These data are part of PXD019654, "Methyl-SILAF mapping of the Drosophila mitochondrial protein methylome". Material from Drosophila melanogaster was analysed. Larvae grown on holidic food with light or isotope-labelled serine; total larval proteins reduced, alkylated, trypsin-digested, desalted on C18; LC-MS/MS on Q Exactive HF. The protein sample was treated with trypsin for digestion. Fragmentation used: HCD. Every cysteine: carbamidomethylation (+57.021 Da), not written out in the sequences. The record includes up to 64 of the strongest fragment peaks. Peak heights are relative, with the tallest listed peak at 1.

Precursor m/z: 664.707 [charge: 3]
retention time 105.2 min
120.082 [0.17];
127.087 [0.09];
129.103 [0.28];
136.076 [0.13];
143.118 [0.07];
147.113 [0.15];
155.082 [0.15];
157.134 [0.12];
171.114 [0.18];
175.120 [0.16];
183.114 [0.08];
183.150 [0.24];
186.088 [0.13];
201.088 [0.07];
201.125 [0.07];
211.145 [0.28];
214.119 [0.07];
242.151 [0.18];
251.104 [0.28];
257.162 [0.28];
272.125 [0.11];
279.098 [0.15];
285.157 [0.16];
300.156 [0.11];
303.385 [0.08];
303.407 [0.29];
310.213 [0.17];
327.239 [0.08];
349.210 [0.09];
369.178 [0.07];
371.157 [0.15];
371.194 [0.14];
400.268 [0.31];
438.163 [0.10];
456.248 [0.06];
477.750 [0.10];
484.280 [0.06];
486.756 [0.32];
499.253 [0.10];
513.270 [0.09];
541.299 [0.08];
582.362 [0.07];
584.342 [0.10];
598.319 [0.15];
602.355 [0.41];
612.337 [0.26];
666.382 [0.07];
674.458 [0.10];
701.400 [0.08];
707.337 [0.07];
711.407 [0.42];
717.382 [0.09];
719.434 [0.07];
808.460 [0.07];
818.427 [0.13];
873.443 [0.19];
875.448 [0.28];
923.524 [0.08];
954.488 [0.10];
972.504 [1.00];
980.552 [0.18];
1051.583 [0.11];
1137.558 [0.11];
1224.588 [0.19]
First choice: VAAIEAGVPIVPGTDGPVTTK
Probability: 98%
Theoretical neutral mass: 1991.0939 Da | Share of listed intensity explained: 47% | Backbone bonds with an ion: 13 of 20 | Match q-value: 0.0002 | Protein's organism: Drosophila melanogaster | Measured neutral mass: 1991.099 Da
Explained peaks: 129.103 (y1-H2O+), 143.118 (a2+), 147.113 (y1+), 171.114 (b2+), 242.151 (b3+), 310.213 (int. VPI), 349.210 (y3+), 369.178 (int. DGPV), 371.157 (int. PGTD), 371.194 (int. IEAG), 477.750 (y10-H2O++), 484.280 (b5+), 486.756 (y10++), 584.342 (y6-H2O+), 602.355 (y6+), 612.337 (b7+), 711.407 (b8+), 717.382 (y7+), 808.460 (b9+), 818.427 (y8+), 875.448 (y9+), 954.488 (y10-H2O+), 972.504 (y10+)